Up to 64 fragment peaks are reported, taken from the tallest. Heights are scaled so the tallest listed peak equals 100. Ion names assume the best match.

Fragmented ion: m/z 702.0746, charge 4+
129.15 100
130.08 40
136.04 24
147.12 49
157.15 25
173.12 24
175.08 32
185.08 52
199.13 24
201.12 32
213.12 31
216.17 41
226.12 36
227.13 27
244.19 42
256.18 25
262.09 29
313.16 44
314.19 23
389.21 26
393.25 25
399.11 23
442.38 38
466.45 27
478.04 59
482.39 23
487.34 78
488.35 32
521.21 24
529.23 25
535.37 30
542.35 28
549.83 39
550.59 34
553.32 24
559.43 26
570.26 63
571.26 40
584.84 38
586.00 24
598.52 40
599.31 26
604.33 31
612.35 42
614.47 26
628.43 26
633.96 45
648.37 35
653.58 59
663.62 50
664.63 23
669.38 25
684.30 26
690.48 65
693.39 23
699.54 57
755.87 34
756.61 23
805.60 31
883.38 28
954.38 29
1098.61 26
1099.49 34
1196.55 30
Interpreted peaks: 129.15 (y1-18), 147.12 (y1), 201.12 (a2), 244.19 (y4(2+) or y2-18), 262.09 (y2), 393.25 (y7-98(2+)), 442.38 (y7(2+)), 487.34 (y4), 488.35 (y4 13C), 598.52 (b6), 628.43 (b11(2+)), 648.37 (y11(2+)), 699.54 (b13(2+)), 755.87 (b14(2+) or y20(3+)), 805.60 (b15(2+)), 883.38 (y7), 1098.61 (y10-98), 1099.49 (y9), 1196.55 (y10)
Candidates:
#1 MPSKPGEDFEHAALVPDTSKT[+79.9663]PQDK	likely
#2 MPSKPGEDFEHAALVPDTS[+79.9663]KTPQDK	long shot
The fragments leave the site open.
Organism: Mus musculus; Measured neutral mass: 2804.269 Da

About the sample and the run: Species of origin: Mus musculus. Instrument = Orbitrap Fusion Lumos. Fragments were measured at unit resolution, so match them within 0.5 m/z.